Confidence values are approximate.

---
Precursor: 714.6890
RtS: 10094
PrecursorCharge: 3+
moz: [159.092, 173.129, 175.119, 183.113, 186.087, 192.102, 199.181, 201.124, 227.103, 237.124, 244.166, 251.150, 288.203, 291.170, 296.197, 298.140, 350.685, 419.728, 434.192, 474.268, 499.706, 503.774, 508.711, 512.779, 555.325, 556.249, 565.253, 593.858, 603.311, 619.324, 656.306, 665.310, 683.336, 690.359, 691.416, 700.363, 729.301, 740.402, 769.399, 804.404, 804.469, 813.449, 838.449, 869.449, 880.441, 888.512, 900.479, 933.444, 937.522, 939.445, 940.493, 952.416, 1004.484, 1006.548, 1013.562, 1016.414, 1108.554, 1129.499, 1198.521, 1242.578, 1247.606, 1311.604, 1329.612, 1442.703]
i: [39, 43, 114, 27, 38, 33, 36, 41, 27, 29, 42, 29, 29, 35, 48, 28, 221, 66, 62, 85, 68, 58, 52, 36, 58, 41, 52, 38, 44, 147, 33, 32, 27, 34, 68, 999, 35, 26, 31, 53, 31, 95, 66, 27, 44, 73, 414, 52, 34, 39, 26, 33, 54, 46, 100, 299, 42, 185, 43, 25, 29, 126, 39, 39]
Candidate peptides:
1) YRDFM[Oxidation]TGELISIPEAVER - secure, 99%
Precursor error: -0.5 ppm; Bond coverage: 9 of 17; Neutral mass: 2141.045 Da; Residues the ladder does not order: Y1-M5, T6-E8, A15-E17
Annotation: y6 at 700.363, y8 at 900.479, b8 at 1016.414, y6++ at 350.685, b9 at 1129.499, b11-H2O at 1311.604, y1 at 175.119, y9 at 1013.562, y7 at 813.449, y4 at 474.268, b8-H2O++ at 499.706, b9++ at 565.253, b8++ at 508.711, y5 at 603.311, IS-CO internal at 173.129, b9-H2O++ at 556.249, IS internal at 201.124, b11 at 1329.612, b12 at 1442.703, b5 at 729.301, b8-CH4SO at 952.416, b11-H2O++ at 656.306, b11++ at 665.310, PEA internal at 298.140, PE internal at 227.103, y6-NH3 at 683.336, IS-H2O internal at 183.113, b10 at 1242.578

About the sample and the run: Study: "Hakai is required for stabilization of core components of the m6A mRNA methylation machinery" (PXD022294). The analysed material came from Drosophila melanogaster. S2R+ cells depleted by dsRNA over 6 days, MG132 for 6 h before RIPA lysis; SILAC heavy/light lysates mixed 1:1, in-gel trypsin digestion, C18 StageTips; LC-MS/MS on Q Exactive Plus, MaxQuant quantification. Conditions of this sample: strain: S2R+; material: cells; genotype: control knockdown (lacZ dsRNA). For digestion, trypsin was used. Note that the data were acquired on Q Exactive Plus with HCD fragmentation.